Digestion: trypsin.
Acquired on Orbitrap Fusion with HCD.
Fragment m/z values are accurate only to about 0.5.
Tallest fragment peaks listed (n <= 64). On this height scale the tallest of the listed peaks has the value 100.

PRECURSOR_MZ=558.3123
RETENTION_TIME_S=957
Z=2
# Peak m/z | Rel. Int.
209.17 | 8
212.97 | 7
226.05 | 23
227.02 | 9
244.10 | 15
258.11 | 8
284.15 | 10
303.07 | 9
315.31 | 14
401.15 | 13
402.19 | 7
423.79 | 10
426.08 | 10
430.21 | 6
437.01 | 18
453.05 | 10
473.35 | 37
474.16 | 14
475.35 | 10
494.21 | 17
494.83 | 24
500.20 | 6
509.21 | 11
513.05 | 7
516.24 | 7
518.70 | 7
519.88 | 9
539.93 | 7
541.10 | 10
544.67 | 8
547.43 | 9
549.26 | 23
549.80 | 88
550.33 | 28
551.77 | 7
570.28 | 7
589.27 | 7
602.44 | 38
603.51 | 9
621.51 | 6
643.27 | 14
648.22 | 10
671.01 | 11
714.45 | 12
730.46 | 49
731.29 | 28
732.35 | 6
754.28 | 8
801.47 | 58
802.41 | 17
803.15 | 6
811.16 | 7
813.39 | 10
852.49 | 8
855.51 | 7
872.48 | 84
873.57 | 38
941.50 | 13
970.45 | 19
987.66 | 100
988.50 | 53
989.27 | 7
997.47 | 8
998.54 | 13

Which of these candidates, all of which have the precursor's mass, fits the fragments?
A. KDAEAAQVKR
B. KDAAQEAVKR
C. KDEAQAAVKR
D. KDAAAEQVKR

B: KDAAQEAVKR.

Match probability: 0.99
Interpreted peaks: 473.35 [y4+]; 602.44 [y5+]; 730.46 [y6+]; 801.47 [y7+]; 872.48 [y8+]; 437.01 [y8++]; 987.66 [y9+]; 244.10 [b2+]; 315.31 [b3+]; 643.27 [b6+]; 714.45 [b7+]; 813.39 [b8+]; 941.50 [b9+]; 855.51 [y8-NH3+]; 226.05 [b2-H2O+]; 549.80 [precursor-H2O++]; 474.16 [y4+ isotope]; 603.51 [y5+ isotope]; 731.29 [y6+ isotope]; 802.41 [y7+ isotope]; 873.57 [y8+ isotope]; 988.50 [y9+ isotope]